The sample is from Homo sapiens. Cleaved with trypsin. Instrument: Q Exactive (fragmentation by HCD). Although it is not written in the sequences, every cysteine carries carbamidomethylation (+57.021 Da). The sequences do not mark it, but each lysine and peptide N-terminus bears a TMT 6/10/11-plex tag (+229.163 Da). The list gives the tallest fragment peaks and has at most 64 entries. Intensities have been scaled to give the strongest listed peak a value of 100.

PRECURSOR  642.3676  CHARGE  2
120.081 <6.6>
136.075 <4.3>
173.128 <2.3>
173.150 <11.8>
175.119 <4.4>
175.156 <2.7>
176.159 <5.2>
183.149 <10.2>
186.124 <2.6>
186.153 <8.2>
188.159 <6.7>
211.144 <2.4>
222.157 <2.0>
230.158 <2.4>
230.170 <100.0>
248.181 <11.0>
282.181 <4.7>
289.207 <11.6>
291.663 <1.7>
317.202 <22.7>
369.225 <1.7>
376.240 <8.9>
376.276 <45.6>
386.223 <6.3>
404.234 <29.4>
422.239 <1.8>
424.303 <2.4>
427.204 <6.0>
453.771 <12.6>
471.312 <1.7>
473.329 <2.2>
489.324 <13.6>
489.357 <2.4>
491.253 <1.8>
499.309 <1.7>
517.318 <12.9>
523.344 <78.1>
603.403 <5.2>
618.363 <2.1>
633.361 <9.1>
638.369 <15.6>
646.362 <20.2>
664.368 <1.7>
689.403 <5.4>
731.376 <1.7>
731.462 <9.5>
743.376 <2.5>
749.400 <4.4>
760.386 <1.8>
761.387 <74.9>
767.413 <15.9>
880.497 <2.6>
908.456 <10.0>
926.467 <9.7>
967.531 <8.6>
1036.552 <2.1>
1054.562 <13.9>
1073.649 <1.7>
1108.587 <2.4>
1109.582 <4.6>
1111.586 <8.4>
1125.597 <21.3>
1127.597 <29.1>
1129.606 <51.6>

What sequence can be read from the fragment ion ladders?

The precursor sits at m/z 642.3676 with charge 2+, so the neutral mass is 1282.721 Da.

y series, C-terminal residue first, counted from water plus a proton (19.018):
y1 376.276: +357.258 = K(+229.16)
y2 523.344: +147.068 = F
y3 638.369: +115.025 = D
y4 767.413: +129.044 = E
y5 880.497: +113.084 = L/I
y6 967.531: +87.034 = S
What is left from the last y ion to MH+: 316.20 = S with the terminal +229.16

b fragments, read from the N-terminus, starting with one proton (1.007):
b1 317.202: +316.195 = S with the terminal +229.16
b2 404.234: +87.032 = S
b3 517.318: +113.084 = L/I
b4 646.362: +129.044 = E
b5 761.387: +115.025 = D
b6 908.456: +147.069 = F
Gap between the last b ion and the whole peptide (MH+, less water): 357.26 = K(+229.16)

matched_peptide = SSIEDFK; calculated_mass = 1282.717 Da. Telling L from I takes more than these masses.

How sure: 99%
Peak identities: 376.276 y1 | 523.344 y2 | 638.369 y3 | 767.413 y4 | 880.497 y5 | 967.531 y6 | 317.202 b1 | 404.234 b2 | 517.318 b3 | 646.362 b4 | 761.387 b5 | 908.456 b6 | 749.400 y4-H2O | 386.223 b2-H2O | 499.309 b3-H2O | 743.376 b5-H2O | 289.207 a1 | 376.240 a2 | 489.324 a3 | 618.363 a4 | 633.361 precursor-H2O^2 | 120.081 imm. F | 230.170 tag ion